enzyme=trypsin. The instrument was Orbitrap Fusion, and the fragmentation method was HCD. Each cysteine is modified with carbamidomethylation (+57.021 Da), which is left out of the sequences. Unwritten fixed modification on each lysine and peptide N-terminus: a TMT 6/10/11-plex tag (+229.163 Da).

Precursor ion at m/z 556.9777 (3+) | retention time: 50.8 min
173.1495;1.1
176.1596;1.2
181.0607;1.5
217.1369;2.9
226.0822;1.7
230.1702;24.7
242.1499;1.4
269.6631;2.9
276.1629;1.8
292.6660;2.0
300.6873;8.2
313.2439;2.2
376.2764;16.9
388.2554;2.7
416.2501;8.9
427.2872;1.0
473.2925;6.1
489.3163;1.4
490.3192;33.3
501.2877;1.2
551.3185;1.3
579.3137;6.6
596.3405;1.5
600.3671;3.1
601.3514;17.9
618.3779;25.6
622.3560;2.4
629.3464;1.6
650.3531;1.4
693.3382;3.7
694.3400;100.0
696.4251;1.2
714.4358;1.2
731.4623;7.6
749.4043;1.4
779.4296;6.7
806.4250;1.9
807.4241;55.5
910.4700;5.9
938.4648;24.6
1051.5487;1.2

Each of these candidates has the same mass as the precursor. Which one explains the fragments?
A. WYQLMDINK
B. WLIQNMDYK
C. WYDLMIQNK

C: WYDLMIQNK. b and y ion matches: 4 for A, 2 for B and 10 for C.

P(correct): 99%
Annotated peaks:
| m/z | ion |
|---|---|
| 376.28 | y1 |
| 490.32 | y2 |
| 618.38 | y3 |
| 731.46 | y4 |
| 416.25 | b1 |
| 579.31 | b2 |
| 694.34 | b3 |
| 807.42 | b4 |
| 938.46 | b5 |
| 1051.55 | b6 |
| 473.29 | y2-NH3 |
| 600.37 | y3-H2O |
| 601.35 | y3-NH3 |
| 714.44 | y4-NH3 |
| 388.26 | a1 |
| 551.32 | a2 |
| 779.43 | a4 |
| 910.47 | a5 |
| 242.15 | IQ internal |
| 230.17 | intact tag |